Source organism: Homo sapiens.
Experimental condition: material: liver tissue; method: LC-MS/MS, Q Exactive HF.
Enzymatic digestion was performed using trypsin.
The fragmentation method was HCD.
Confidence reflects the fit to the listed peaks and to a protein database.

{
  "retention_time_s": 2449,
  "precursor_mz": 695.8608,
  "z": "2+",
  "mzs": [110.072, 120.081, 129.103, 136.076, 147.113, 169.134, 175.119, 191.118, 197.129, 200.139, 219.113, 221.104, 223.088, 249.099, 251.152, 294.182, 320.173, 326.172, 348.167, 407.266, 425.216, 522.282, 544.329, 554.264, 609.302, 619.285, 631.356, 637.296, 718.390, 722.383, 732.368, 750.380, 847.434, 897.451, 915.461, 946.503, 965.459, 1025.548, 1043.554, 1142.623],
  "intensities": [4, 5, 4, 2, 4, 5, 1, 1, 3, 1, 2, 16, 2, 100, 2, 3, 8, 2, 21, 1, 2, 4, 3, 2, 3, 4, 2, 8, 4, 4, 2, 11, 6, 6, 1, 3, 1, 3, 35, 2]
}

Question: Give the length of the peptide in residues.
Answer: It contains 12 residues.

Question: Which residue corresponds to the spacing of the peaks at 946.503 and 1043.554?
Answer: They sit 97.051 apart, and that matches proline (P) (residue mass 97.053).

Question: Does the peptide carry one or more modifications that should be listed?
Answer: Yes, this peptide carries cyclisation to pyroglutamate on the N-terminus.

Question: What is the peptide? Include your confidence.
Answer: [-17.0265]-QHVPVESSHLFK
Confidence in the match: 0.99

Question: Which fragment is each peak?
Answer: b2 = 249.099 | y9 = 1043.554 | b3 = 348.167 | a2 = 221.104 | a3 = 320.173 | PVESSH internal = 637.296 | y7 = 847.434 | VP-CO internal = 169.134 | F immonium = 120.081 | y1-H2O = 129.103 | y6 = 718.390 | y1 = 147.113 | y9 2+ = 522.282 | H immonium = 110.072 | y2 = 294.182 | y8 = 946.503 | y4 = 544.329 | y9-H2O = 1025.548 | VP internal = 197.129 | y5 = 631.356 | SSHL internal = 425.216 | y10 = 1142.623 | HL internal = 251.152 | PVE internal = 326.172 | y3 = 407.266

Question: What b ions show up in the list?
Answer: b2 and b3.

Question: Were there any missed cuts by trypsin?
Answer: Zero.

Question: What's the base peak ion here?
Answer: m/z 249.099 = b2; the first 2 residues (QH), charge 1+.

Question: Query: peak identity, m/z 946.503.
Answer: That's y8 at m/z 946.503, in other words the last 8 residues (VESSHLFK), charge 1+.